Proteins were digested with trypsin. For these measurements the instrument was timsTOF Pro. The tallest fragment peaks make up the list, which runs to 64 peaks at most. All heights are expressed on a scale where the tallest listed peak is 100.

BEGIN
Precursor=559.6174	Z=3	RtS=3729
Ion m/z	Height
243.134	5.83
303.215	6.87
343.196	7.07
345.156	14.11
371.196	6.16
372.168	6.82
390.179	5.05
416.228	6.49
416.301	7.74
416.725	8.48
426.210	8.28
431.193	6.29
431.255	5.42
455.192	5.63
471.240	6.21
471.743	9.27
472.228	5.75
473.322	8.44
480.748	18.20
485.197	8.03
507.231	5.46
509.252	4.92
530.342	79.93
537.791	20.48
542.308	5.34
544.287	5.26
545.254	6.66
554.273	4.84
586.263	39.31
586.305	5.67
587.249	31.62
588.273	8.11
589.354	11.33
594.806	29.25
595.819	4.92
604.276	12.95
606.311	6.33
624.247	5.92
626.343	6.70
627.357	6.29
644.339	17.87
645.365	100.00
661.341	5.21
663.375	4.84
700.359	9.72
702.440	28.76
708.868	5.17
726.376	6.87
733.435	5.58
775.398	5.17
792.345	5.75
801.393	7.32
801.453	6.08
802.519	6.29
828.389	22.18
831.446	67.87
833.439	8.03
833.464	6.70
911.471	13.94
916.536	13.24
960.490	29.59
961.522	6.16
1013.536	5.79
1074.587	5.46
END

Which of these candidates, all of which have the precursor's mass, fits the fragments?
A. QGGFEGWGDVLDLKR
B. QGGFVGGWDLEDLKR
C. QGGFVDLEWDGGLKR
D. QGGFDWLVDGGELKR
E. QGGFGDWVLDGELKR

C. Matched fragment ions of the b and y series: 4 for A, 6 for B, 13 for C, 4 for D and 4 for E.

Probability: 99%
What each peak is:
- 303.215: y2 +KR
- 416.301: y3 +L
- 473.322: y4 +G
- 530.342: y5 +G
- 645.365: y6 +D
- 831.446: y7 +W
- 416.228: y7(2+)
- 960.490: y8 +E
- 480.748: y8(2+)
- 594.806: y10(2+) +DL
- 644.339: y11(2+) +V
- 390.179: b4
- 604.276: b6 +VD
- 627.357: y6-18
- 471.743: y8-18(2+)
- 708.868: y12-18(2+)
- 372.168: b4-18
- 471.240: b5-18
- 586.263: b6-18
- 587.249: b6-17
- 828.389: b8-18
- 243.134: int LE